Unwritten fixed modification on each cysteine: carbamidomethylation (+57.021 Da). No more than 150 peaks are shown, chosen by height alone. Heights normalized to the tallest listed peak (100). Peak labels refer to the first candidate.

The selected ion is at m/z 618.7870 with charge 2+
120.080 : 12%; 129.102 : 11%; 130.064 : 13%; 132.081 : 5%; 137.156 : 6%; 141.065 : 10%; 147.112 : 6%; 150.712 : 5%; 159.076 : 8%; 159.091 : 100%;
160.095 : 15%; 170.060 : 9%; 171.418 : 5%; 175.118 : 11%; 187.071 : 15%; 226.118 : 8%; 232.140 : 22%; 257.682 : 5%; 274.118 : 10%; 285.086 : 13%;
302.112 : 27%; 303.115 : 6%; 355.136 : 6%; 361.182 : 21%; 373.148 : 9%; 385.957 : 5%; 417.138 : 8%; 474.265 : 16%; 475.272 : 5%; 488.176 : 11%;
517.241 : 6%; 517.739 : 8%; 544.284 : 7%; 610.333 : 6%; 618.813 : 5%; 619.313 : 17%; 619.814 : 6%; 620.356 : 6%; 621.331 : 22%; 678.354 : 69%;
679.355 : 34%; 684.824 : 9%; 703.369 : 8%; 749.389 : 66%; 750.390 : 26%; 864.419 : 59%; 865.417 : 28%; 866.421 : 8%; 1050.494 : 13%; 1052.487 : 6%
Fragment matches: 175.118 [y1 +R], 232.140 [y2 +G], 361.182 [y3 +E], 474.265 [y4 +I], 621.331 [y5 +F], 678.354 [y6 +G], 749.389 [y7 +A], 864.419 [y8 +D], 1050.494 [y9 +W], 187.071 [b2 +AD], 373.148 [b3 +W], 488.176 [b4 +D], 517.241 [y9-NH3++], 355.136 [b3-H2O], 159.076 [a2], 274.118 [internal-DW-CO], 302.112 [internal-DW], 417.138 [internal-DWD], 120.080 [F immonium], 159.091 [W immonium], 160.095 [W immonium M+1], 303.115 [internal-DW M+1], 475.272 [y4 M+1], 679.355 [y6 M+1], 750.390 [y7 M+1], 865.417 [y8 M+1], 866.421 [y8 M+2]
Peptide matches:
  ADWDAGFIEGR (almost certain)
PTMs: none | Formula: C55H77N15O18 | Precursor mass error: +1.9 ppm | Intensity explained: 78% | Taxon: Caenorhabditis elegans | Order not fixed by the main ion series: A1-D2

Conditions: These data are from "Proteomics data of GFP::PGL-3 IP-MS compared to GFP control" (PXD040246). Source species: Caenorhabditis elegans. Sample conditions: material: embryos; treatment: heat stress (26 °C); extract: GFP-Trap immunoprecipitation. Protease used: trypsin. Acquisition details: instrument Orbitrap Exploris 480, fragmentation HCD.